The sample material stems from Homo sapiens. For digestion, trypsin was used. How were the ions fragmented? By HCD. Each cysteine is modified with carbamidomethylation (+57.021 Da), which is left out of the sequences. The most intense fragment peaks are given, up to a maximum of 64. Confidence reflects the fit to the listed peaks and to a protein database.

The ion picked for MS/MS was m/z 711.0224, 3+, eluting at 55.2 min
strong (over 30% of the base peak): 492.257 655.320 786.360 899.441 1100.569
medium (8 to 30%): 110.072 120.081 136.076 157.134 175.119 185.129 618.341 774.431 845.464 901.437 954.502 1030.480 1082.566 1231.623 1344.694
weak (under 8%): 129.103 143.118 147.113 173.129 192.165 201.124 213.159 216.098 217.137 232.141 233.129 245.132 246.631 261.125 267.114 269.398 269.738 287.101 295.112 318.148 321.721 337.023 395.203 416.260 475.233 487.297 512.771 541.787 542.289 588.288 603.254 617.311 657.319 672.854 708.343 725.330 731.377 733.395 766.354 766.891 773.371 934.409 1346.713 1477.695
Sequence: ALISIHSYSQMLMYPYGR via the M+1 peak
Estimated confidence: 90%
Mods: none
From protein: Carboxypeptidase A5 (CPA5, Q8WXQ8)
Species: Homo sapiens
Order not fixed by the main ion series: A1-L2, I3-Q10
Explained peaks:
- 110.072: imm(H)
- 136.076: imm(Y)
- 157.134: a2
- 173.129: int. IS-CO
- 175.119: y1
- 185.129: b2
- 201.124: int. IS
- 216.098: int. SQ
- 217.137: int. ML-CO
- 232.141: y2
- 233.129: int. YP-CO
- 245.132: int. ML
- 246.631: y4++
- 261.125: int. YP
- 267.114: int. MY-CO
- 295.112: int. MY
- 395.203: y3
- 475.233: y4-NH3
- 492.257: y4
- 541.787: b10-H2O++
- 542.289: b10-H2O++ isotope
- 655.320: y5
- 672.854: b12++
- 786.360: y6
- 899.441: y7
- 954.502: b9-H2O
- 1030.480: y8
- 1082.566: b10-H2O
- 1100.569: b10
- 1231.623: b11
- 1344.694: b12